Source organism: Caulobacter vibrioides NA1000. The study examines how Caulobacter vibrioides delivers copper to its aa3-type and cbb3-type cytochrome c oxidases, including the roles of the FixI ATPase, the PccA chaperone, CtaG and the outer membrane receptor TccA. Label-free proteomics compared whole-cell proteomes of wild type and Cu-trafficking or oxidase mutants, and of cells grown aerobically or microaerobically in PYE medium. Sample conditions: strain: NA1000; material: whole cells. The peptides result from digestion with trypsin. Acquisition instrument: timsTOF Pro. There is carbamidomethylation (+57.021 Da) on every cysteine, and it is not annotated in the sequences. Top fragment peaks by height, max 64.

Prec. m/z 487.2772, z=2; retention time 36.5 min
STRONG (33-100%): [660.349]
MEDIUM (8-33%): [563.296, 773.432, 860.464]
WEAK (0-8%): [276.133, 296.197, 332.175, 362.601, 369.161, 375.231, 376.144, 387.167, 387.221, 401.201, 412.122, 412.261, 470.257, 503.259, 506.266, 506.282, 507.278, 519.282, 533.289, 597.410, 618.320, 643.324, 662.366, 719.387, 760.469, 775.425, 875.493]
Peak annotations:
y3 +TVR 375.231
y5 +GM 563.296
y6 +P 660.349
y7 +L 773.432
y7++ 387.221
y8 +S 860.464
y6-NH3 643.324
b3-H2O 296.197
PGMT internal 387.167
Best candidate: LSLPGMTVR
Conf.: high
Molecular formula: C42H76N12O12S
Mass error: -2.9 ppm
Bond coverage: 5 of 8
From protein: Nucleotidyltransferase family protein (CCNA_01210, A0A0H3C7D9)
Precursor neutral mass: 972.540 Da
Order not fixed by the main ion series: G5-M6, T7-R9